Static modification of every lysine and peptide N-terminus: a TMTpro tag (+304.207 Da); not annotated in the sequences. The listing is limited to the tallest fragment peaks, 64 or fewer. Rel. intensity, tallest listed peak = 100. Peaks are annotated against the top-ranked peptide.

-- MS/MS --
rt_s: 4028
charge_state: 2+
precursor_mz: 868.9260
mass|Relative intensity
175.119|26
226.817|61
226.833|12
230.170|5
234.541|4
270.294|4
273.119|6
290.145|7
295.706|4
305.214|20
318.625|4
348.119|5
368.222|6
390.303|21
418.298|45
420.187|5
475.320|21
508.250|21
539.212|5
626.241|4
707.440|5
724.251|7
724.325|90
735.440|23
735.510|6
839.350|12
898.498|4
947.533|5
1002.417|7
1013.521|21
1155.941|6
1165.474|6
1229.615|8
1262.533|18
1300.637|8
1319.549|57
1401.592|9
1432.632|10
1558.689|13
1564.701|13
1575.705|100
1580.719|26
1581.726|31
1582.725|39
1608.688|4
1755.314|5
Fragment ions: {"y1": 175.119, "y2": 290.145, "y4": 508.250, "y6": 724.325, "y7": 839.350, "y8": 1002.417, "y9": 1165.474, "y10": 1262.533, "y11": 1319.549, "b1": 418.298, "b2": 475.320, "b4": 735.440, "b5": 898.498, "b6": 1013.521, "b9": 1300.637, "y2-NH3": 273.119, "a1": 390.303, "a4": 707.440, "int. PYYD": 539.212, "int. PYYDS": 626.241, "whole tag": 305.214}
Candidates:
1) LGPYYDSEAFDR [99%]
Molecular formula: C73[13C]7H114N16[15N]2O25; Precursor error: -0.2 ppm; Matched intensity: 52%; Protein: Aerobactin siderophore biosynthesis protein iucB (iucB, Q6MMQ1); Taxon: Bdellovibrio bacteriovorus; Neutral mass: 1735.837 Da; Residues whose order the peaks leave open: S7-E8

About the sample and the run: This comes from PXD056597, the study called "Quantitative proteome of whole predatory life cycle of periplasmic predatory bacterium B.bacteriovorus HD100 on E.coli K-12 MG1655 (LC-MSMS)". Sample: Bdellovibrio bacteriovorus HD100. Recorded for this sample: strain: HD100 and K-12 MG1655; material: cell pellet; genotype: wild type; medium: Ca/HEPES buffer. The protein sample was treated with trypsin for digestion. Spectra from Orbitrap Fusion Lumos.